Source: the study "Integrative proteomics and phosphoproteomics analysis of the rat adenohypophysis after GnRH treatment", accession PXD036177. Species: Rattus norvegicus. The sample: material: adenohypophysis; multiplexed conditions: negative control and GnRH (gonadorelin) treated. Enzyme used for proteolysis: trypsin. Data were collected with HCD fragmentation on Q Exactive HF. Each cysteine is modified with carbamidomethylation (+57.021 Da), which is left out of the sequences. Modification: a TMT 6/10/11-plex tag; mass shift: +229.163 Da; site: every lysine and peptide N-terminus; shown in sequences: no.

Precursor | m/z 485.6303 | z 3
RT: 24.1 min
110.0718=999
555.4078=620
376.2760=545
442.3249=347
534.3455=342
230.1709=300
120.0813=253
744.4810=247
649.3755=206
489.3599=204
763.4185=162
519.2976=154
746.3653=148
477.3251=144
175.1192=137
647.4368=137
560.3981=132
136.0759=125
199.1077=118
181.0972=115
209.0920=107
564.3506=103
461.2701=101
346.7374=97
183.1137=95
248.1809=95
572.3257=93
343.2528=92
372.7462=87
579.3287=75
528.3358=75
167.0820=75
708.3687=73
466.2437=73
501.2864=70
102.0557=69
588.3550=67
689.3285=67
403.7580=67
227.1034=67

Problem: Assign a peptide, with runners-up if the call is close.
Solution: LVIHNDGTK (very high)

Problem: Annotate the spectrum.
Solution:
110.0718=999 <imm(H)>
555.4078=620 <b3>
376.2760=545 <y1>
442.3249=347 <b2>
534.3455=342 <y3>
230.1709=300 <intact tag>
120.0813=253 <none>
744.4810=247 <none>
649.3755=206 <y4>
489.3599=204 <none>
763.4185=162 <y5>
519.2976=154 <none>
746.3653=148 <none>
477.3251=144 <y2>
175.1192=137 <none>
647.4368=137 <none>
560.3981=132 <none>
136.0759=125 <none>
199.1077=118 <none>
181.0972=115 <none>
209.0920=107 <none>
564.3506=103 <none>
461.2701=101 <b6++>
346.7374=97 <b4++>
183.1137=95 <none>
248.1809=95 <none>
572.3257=93 <none>
343.2528=92 <b1>
372.7462=87 <none>
579.3287=75 <none>
528.3358=75 <none>
167.0820=75 <none>
708.3687=73 <none>
466.2437=73 <none>
501.2864=70 <none>
102.0557=69 <none>
588.3550=67 <none>
689.3285=67 <none>
403.7580=67 <b5++>
227.1034=67 <none>
Looks chimeric with: STTPEELYQR, charge 3, m/z 484.92; its peaks: 175.1192 [y1]; 466.2437 [y3]; 519.2976 [b3]; 579.3287 [y4]; 708.3687 [y5]